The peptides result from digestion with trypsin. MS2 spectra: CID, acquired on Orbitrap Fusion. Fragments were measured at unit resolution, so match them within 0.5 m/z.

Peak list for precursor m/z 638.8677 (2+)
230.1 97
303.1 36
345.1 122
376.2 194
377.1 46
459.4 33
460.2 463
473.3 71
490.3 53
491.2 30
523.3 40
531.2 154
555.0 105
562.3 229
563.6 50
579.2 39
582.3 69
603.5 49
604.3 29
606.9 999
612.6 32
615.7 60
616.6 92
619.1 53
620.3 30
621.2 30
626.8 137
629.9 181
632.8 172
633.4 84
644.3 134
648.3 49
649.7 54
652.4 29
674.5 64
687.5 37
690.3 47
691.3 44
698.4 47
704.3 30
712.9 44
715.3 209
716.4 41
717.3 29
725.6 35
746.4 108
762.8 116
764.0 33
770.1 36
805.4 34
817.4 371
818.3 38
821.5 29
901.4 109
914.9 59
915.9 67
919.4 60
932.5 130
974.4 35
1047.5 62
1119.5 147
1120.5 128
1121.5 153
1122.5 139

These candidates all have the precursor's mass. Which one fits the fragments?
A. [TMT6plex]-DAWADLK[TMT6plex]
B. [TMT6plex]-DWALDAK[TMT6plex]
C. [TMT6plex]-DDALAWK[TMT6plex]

C fits best. The b and y ions that match come to 5 for A, 8 for B and 12 for C.

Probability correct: 99%
Annotation: {"460.2": "b2", "817.4": "y5", "562.3": "y2", "715.3": "b5", "376.2": "y1", "629.9": "precursor-H2O++", "531.2": "b3", "644.3": "b4", "932.5": "y6", "345.1": "b1", "901.4": "b6", "746.4": "y4", "633.4": "y3", "377.1": "y1 13C", "716.4": "b5 13C", "818.3": "y5 13C"}